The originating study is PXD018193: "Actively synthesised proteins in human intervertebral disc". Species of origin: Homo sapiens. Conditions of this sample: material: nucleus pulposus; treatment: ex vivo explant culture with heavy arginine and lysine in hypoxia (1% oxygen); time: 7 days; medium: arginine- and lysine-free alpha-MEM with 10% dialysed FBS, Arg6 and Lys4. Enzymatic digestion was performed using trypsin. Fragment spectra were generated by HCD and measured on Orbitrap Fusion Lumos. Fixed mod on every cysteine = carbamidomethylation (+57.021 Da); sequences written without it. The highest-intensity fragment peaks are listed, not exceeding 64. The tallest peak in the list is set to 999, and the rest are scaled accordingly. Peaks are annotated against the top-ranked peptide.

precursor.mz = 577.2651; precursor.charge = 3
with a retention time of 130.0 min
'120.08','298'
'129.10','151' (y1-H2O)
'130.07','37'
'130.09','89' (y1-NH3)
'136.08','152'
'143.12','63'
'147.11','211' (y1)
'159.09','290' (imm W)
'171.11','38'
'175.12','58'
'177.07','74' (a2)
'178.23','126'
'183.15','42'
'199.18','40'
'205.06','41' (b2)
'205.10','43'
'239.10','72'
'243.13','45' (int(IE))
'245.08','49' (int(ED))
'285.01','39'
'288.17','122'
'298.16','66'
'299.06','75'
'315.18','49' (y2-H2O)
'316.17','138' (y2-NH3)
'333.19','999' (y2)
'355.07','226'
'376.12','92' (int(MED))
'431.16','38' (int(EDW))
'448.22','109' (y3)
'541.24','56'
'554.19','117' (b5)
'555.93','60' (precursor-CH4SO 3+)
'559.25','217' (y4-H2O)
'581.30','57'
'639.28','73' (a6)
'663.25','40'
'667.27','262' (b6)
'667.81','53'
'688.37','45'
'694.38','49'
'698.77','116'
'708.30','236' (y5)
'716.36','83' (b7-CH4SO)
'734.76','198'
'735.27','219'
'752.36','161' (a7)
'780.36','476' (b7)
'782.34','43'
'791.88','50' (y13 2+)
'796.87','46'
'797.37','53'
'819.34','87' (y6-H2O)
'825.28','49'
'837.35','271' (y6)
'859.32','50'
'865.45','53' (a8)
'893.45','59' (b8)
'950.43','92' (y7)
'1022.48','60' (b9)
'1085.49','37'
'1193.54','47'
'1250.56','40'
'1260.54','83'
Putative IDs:
1) M(ox)GPTELLIEMEDWK + a sodium ion in place of a proton (+21.982 Da) (site open), 90%
From protein: Fibrinogen beta chain (FGB, P02675)
Measured neutral mass: 1728.773 Da